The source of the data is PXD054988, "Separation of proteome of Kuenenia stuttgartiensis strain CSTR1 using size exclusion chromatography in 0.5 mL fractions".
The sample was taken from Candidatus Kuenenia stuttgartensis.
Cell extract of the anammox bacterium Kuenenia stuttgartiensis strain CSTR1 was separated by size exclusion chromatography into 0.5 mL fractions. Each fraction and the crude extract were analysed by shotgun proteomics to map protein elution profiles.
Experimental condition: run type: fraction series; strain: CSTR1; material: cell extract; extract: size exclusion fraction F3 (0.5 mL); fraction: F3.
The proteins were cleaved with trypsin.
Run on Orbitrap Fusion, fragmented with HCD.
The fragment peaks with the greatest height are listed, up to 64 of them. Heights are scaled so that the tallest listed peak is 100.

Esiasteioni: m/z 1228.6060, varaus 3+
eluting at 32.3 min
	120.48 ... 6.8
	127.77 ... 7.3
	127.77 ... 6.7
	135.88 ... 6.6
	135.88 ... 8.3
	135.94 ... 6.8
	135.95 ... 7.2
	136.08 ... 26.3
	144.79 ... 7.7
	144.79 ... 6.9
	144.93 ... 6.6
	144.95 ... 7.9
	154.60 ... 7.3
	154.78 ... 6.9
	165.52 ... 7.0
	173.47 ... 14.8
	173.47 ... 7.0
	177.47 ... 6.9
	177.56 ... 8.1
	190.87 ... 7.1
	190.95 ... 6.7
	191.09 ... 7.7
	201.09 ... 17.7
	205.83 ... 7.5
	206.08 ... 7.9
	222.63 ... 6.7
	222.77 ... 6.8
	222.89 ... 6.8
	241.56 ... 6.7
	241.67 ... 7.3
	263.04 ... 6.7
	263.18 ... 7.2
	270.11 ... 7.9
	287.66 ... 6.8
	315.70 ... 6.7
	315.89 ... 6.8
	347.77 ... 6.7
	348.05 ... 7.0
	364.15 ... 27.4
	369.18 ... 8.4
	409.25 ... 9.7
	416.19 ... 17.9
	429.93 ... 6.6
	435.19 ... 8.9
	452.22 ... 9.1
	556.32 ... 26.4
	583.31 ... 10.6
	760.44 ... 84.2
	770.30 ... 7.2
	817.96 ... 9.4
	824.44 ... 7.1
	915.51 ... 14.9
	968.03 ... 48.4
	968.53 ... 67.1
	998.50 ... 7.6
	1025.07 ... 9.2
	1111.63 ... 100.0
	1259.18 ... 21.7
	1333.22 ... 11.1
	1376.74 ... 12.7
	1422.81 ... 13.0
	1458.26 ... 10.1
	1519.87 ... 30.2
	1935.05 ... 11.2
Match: AEYAN[Deamidated]GYYSFPGDVTLPGFNPPTIPVGGAATGTRPK
Estimated probability: 0.70
Other contenders: none of these (0.30)
Fragment annotation: [(136.08, "imm Y"), (201.09, "b2+"), (270.11, "internal PGD"), (364.15, "b3+"), (369.18, "internal PGDV"), (409.25, "internal PPTI"), (416.19, "internal PGFN"), (435.19, "b4+"), (556.32, "y12++"), (583.31, "internal PGDVTL"), (760.44, "y16++"), (770.30, "b7+"), (915.51, "y10+"), (968.03, "y20++"), (968.53, "y20++ 13C"), (1111.63, "y12+"), (1259.18, "y26++"), (1422.81, "y15+"), (1519.87, "y16+"), (1935.05, "y20+")]